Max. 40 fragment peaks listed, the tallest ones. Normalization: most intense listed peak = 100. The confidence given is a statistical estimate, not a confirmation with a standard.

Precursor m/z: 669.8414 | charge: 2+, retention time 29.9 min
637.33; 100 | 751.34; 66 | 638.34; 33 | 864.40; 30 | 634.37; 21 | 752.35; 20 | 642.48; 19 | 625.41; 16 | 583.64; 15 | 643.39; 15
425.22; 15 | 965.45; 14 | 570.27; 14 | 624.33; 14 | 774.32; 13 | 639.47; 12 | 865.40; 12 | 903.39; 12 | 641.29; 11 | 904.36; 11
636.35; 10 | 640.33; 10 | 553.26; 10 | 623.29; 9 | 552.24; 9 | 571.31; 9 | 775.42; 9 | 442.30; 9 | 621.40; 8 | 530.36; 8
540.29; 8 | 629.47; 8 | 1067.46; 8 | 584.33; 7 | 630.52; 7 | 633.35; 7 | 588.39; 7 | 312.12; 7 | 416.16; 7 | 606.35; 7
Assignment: ATNSTLNPDIHR 0.99
Theoretical neutral mass: 1337.6688 Da; Precursor error: -0.4 ppm; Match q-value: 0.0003; Protein's organism: Trypanosoma cruzi
Marked peaks: 637.33 [y5], 751.34 [y6], 638.34 [y5 13C], 864.40 [y7], 634.37 [y11^2], 752.35 [y6 13C], 625.41 [y11-18^2], 425.22 [y3], 965.45 [y8], 570.27 [b6-18], 865.40 [y7 13C], 540.29 [y4], 588.39 [b6], 312.12 [y2]

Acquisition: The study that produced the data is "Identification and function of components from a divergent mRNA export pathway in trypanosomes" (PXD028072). Origin (species): Trypanosoma cruzi Dm28c. Conditions of this sample: strain: Dm28c; treatment: pull-down bait TcSub2. Proteins were cut into peptides with trypsin. Instrument for these spectra: LTQ Orbitrap XL ETD. Fragment masses are of low resolution, good to about 0.5 m/z.